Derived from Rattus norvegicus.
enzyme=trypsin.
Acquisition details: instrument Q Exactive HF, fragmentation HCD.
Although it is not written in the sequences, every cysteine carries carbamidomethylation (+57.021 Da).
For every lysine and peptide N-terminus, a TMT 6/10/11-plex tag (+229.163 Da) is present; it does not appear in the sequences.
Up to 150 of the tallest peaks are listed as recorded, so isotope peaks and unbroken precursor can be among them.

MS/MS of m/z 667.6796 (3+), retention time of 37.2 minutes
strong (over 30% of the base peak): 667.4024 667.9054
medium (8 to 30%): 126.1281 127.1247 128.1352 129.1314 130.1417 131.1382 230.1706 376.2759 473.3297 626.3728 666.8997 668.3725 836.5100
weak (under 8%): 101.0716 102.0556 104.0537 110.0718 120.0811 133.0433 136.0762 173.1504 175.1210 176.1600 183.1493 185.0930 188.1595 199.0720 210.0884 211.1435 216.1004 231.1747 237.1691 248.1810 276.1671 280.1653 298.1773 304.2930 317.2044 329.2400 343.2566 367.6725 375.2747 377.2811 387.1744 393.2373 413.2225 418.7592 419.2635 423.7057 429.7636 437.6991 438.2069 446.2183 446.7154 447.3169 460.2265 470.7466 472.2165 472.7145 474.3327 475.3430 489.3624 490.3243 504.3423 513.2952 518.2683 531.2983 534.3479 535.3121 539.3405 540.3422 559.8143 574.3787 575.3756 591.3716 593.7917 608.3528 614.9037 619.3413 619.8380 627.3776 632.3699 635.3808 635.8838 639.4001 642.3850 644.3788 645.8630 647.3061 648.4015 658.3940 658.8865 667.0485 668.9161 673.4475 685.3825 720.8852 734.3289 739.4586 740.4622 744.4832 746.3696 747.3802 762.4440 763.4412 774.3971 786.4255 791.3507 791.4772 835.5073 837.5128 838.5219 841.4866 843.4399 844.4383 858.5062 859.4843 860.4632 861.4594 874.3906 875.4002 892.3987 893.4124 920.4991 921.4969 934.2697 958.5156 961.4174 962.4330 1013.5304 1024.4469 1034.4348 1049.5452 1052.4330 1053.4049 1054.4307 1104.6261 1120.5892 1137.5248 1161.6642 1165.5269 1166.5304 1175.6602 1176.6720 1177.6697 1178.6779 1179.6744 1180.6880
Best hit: CQESGTCIPLSYK
Confidence: 0.99
Elemental formula: C80[13C]8H143N19[15N]2O27S2; Calculated monoisotopic mass: 2000.0113 Da; Precursor error: +2.8 ppm; Explained intensity: 32%; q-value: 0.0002; Organism: Rattus norvegicus; Residues whose order the peaks leave open: C1-Q2
Annotated peaks: 376.2759 y1, 539.3405 y2, 626.3728 y3, 739.4586 y4, 836.5100 y5, 418.7592 y5²⁺, 518.2683 b2, 647.3061 b3, 734.3289 b4, 791.3507 b5, 892.3987 b6, 1052.4330 b7, 1165.5269 b8, 608.3528 y3-H2O, 874.3906 b6-H2O, 1034.4348 b7-H2O, 1024.4469 a7, 1137.5248 a8, 280.1653 internal-PLS-H2O, 298.1773 internal-PLS, 101.0716 Q immonium, 102.0556 E immonium, 133.0433 C(cam) immonium, 136.0762 Y immonium, 230.1706 whole tag, 126.1281 reporter, 127.1247 reporter, 128.1352 reporter, 129.1314 reporter, 130.1417 reporter, 131.1382 reporter, 231.1747 whole tag iso1, 377.2811 y1 iso1, 419.2635 y5²⁺ iso1, 540.3422 y2 iso1, 627.3776 y3 iso1, 740.4622 y4 iso1, 837.5128 y5 iso1, 838.5219 y5 iso2, 875.4002 b6-H2O iso1, 1166.5304 b8 iso1